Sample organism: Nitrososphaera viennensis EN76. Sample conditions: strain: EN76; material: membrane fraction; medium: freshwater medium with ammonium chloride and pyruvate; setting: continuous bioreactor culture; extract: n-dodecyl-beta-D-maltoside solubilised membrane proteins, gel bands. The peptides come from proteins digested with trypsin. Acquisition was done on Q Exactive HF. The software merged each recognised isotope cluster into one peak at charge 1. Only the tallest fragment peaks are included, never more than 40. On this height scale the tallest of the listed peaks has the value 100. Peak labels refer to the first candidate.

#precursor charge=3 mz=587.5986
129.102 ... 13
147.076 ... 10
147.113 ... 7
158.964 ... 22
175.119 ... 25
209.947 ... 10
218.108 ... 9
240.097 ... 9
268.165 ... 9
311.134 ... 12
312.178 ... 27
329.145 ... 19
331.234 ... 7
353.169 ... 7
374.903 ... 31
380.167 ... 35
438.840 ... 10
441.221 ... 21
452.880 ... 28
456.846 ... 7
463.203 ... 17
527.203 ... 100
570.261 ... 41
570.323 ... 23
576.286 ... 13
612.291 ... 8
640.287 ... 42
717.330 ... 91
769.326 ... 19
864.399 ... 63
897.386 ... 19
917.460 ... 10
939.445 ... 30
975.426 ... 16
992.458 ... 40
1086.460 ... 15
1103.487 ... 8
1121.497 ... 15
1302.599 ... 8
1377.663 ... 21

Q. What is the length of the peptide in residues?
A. It has 14 residues.

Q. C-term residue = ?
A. Arginine [R].

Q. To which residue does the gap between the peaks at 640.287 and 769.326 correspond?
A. With a residue mass of 129.043, glutamate (E) matches the gap of 129.039.

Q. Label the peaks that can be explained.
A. 175.119 is y1; 312.178 is y2; 441.221 is y3; 570.261 is y4; 717.330 is y5; 864.399 is y6; 992.458 is y7; 1121.497 is y8; 380.167 is b4; 527.203 is b5; 640.287 is b6; 769.326 is b7; 897.386 is b8; 975.426 is y7-NH3; 1103.487 is y8-H2O; 463.203 is b5-CH4SO; 576.286 is b6-CH4SO; 612.291 is a6

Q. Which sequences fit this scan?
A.
- HGNAM[+15.9949]IEQFFEEHR (prob. 99%)

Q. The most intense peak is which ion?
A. Ion b5 is the peak at m/z 527.203: the first 5 residues (HGNAM), charge 1+.